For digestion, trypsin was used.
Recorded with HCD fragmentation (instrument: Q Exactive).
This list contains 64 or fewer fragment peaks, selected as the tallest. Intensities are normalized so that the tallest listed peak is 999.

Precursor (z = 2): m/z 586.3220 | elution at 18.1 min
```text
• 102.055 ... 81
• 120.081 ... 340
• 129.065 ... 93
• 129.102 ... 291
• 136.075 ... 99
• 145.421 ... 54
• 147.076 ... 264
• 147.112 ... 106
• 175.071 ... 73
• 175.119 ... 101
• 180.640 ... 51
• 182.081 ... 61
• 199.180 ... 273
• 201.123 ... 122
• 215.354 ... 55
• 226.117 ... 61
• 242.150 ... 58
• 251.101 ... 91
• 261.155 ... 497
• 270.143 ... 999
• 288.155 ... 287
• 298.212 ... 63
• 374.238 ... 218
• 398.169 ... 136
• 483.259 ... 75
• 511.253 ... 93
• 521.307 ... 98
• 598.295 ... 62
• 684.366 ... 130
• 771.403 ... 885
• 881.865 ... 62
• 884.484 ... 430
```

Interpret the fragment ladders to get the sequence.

The uncharged mass of the precursor at m/z 586.3220 (2+) is 1170.629 Da.

y series, C-terminal end first, starting from the mass of water plus a proton (19.018):
y1 147.112: +128.094 = K
y2 261.155: +114.043 = N
y3 374.238: +113.083 = L/I
y4 521.307: +147.069 = F
y5 684.366: +163.059 = Y
y6 771.403: +87.037 = S
y7 884.484: +113.081 = L/I
From the last y ion to the intact peptide (MH+): 287.15 = a mass that would fit M + R

Starting from a proton (1.007), the b series reads from the N-terminus:
b2 175.071: +174.064 = perhaps S + S
b3 288.155: +113.084 = L/I

The steps fix {174.064}LLSYFLNK, where a mass stands for residues that they leave open. I and L are not distinguished.

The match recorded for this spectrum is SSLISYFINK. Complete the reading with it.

174.064 = SS (calculated 174.064)
The whole peptide comes to 1170.628 Da, against 1170.629 measured.

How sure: 0.99
Assignments:
147.11: y1 +K
261.16: y2 +N
374.24: y3 +I
521.31: y4 +F
684.37: y5 +Y
771.40: y6 +S
884.48: y7 +I
175.07: b2 +SS
288.16: b3 +L
129.10: y1-H2O
270.14: b3-H2O
147.08: a2
201.12: int SL
251.10: int SY
398.17: int SYF
511.25: int ISYF
120.08: imm. F
136.08: imm. Y